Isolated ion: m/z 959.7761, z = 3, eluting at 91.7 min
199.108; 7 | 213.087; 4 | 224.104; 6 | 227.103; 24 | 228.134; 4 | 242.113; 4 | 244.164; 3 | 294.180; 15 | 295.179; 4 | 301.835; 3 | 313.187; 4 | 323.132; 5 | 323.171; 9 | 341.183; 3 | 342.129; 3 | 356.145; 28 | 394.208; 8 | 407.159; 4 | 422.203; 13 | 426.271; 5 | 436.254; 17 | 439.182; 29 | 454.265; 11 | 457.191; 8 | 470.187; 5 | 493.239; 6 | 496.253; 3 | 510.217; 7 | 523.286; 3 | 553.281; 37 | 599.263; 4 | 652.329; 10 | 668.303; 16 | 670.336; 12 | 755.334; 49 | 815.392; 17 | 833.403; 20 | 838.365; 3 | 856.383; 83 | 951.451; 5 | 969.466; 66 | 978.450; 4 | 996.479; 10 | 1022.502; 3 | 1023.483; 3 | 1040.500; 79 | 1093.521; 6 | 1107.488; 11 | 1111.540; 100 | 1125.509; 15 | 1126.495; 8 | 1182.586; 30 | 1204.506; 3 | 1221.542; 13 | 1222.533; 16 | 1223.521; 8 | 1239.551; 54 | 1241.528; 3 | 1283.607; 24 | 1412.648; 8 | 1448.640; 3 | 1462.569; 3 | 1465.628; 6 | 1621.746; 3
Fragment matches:
internal PE-CO	199.108
b3-H2O	224.104
internal PE	227.103
b3	242.113
y2	294.180
a4	313.187
b4-H2O	323.171
b4	341.183
internal PEE	356.145
a5	426.271
b5-H2O	436.254
b5	454.265
internal PEET	457.191
internal ENPE	470.187
y3	496.253
b6-H2O	523.286
y4	553.281
internal PEETAA	599.263
b7-H2O	652.329
y5	668.303
b7	670.336
y6	755.334
b8-H2O	815.392
b8	833.403
y7-H2O	838.365
y7	856.383
y8-H2O	951.451
y8	969.466
b9-H2O	978.450
b9	996.479
y9-H2O	1022.502
y9-NH3	1023.483
y9	1040.500
y10-H2O	1093.521
b10-H2O	1107.488
y10	1111.540
b10	1125.509
y11	1182.586
b11-H2O	1221.542
b11-NH3	1222.533
b11	1239.551
y12	1283.607
y13	1412.648
b13	1465.628
y15-NH3	1621.746
Putative peptide: GPSVLSEYYENPEETAAALTSDGW[Oxidation]FK (fairly confident)
Formula: C129H185N29O46 | Calculated monoisotopic mass: 2876.3028 Da | Cleavages seen: 20 of 25 | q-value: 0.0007 | Protein match: AMP-dependent synthetase/ligase domain-containing protein (SMACR_01764, A0A8S9A0U6) | Protein positions: 520-545 | Species: Sordaria macrospora | Neutral mass: 2876.306 Da

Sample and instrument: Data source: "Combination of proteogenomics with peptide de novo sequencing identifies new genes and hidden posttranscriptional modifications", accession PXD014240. Sample source (organism): Sordaria macrospora. The sample: strain: R19027 (wild type); genotype: wild type; genome: PRJNA391581; material: mycelium; time: 7 days; medium: BMM liquid medium; method: trypsin digestion, pH 8. Proteins were cut into peptides with trypsin.